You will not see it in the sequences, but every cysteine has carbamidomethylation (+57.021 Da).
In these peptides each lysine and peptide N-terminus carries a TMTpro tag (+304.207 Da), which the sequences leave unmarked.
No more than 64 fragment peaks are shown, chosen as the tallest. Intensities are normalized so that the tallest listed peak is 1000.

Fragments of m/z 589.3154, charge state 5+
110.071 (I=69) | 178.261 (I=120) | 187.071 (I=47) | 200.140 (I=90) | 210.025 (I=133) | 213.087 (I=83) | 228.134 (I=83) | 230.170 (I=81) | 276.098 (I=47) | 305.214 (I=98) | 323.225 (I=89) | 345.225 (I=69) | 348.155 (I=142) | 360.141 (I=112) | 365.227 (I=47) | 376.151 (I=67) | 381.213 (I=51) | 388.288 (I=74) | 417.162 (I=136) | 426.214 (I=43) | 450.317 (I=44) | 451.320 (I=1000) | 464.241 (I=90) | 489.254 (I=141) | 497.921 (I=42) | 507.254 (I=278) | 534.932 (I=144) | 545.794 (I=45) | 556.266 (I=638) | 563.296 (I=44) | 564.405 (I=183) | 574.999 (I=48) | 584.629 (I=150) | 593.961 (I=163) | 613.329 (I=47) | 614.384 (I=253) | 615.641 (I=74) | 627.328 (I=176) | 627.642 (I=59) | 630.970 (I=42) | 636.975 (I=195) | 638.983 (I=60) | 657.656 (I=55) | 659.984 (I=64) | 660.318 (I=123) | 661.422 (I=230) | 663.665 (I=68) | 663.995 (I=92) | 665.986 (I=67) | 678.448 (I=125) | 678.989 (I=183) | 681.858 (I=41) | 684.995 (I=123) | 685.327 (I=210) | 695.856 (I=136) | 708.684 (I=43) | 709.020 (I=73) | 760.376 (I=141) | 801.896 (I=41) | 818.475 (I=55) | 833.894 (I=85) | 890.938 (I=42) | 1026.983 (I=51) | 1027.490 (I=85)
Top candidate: TREGNDLYHEM(+15.99)IESGVINLK
Confidence: very strong, 99%
PTMs: oxidation on M11; Precursor mass error: -2.0 ppm; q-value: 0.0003; Source protein: ATP synthase F(1) complex catalytic subunit beta, mitochondrial (Atp5f1b, P56480); Position in protein: 240-259
Peaks accounted for:
ion	m/z
H immonium	110.07
internal-EG	187.07
internal-IN-28	200.14
internal-IN	228.13
intact tag	305.21
y(1)	451.32
b(9)(3+)	464.24
b(6)(2+)	489.25
b(10)(3+)	507.25
b(7)(2+)	545.79
b(11)(3+)	556.27
y(2)	564.41
b(12)(3+)	593.96
b(8)(2+)	627.33
b(13)(3+)	636.98
y(3)-17	661.42
b(14)(3+)	665.99
y(3)	678.45
b(15)(3+)	685.00
b(15)(3+) 13C	685.33
b(9)(2+)	695.86
b(10)(2+)	760.38
b(11)(2+)	833.89
b(15)(2+)	1026.98
b(15)(2+) 13C	1027.49

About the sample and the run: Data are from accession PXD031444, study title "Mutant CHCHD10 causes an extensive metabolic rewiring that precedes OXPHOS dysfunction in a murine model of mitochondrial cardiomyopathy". The sample was prepared from Mus musculus. Sample details: material: heart. Proteins were proteolysed with trypsin. Instrument: Orbitrap Fusion Lumos (fragmentation by HCD).